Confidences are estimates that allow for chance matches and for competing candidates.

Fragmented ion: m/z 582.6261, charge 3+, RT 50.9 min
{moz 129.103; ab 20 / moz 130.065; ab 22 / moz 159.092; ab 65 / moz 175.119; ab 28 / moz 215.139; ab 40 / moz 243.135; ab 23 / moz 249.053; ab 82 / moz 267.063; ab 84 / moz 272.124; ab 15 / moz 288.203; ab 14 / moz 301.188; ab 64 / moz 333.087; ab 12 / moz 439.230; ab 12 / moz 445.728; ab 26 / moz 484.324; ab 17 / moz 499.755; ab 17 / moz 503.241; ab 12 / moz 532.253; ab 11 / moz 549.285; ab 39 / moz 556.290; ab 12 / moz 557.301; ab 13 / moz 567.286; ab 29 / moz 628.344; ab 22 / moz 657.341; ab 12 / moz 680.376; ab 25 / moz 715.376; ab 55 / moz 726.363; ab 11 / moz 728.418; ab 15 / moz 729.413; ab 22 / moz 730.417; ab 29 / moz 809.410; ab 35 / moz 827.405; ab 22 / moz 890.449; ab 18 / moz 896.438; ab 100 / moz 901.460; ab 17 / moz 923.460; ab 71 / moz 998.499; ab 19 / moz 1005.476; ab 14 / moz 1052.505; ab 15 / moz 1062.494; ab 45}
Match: LAHYATSTWSAQQPGK (90%)
PTMs: none; Chemical formula: C78H116N22O24; Calculated mass: 1744.8533 Da; Precursor mass error: +1.8 ppm; Bonds covered: 7 of 15; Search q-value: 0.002; Neutral mass: 1744.856 Da
Assigned peaks:
{moz 129.103; ab 20; assignment y1-H2O+ / moz 130.065; ab 22; assignment ? / moz 159.092; ab 65; assignment Imm-W / moz 175.119; ab 28; assignment ? / moz 215.139; ab 40; assignment ? / moz 243.135; ab 23; assignment ? / moz 249.053; ab 82; assignment ? / moz 267.063; ab 84; assignment ? / moz 272.124; ab 15; assignment ? / moz 288.203; ab 14; assignment ? / moz 301.188; ab 64; assignment y3+ / moz 333.087; ab 12; assignment ? / moz 439.230; ab 12; assignment ? / moz 445.728; ab 26; assignment ? / moz 484.324; ab 17; assignment ? / moz 499.755; ab 17; assignment ? / moz 503.241; ab 12; assignment ? / moz 532.253; ab 11; assignment ? / moz 549.285; ab 39; assignment ? / moz 556.290; ab 12; assignment b5+ / moz 557.301; ab 13; assignment y5+ / moz 567.286; ab 29; assignment ? / moz 628.344; ab 22; assignment y6+ / moz 657.341; ab 12; assignment b6+ / moz 680.376; ab 25; assignment ? / moz 715.376; ab 55; assignment y7+ / moz 726.363; ab 11; assignment b7-H2O+ / moz 728.418; ab 15; assignment ? / moz 729.413; ab 22; assignment ? / moz 730.417; ab 29; assignment ? / moz 809.410; ab 35; assignment ? / moz 827.405; ab 22; assignment b8-H2O+ / moz 890.449; ab 18; assignment ? / moz 896.438; ab 100; assignment ? / moz 901.460; ab 17; assignment y8+ / moz 923.460; ab 71; assignment ? / moz 998.499; ab 19; assignment ? / moz 1005.476; ab 14; assignment ? / moz 1052.505; ab 15; assignment ? / moz 1062.494; ab 45; assignment ?}

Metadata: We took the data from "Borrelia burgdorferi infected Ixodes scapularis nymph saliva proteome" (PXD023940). Saliva collected into 2% pilocarpine-PBS; about 2 µg protein digested in-solution with trypsin in 2 M urea, reduced with TCEP, alkylated with iodoacetamide; nanoflow LC-MS/MS on a Q Exactive; spectral counting (NSAF). Conditions of this sample: organism: Ixodes scapularis; material: saliva. Proteins were digested with trypsin. The peptides were measured on Q Exactive.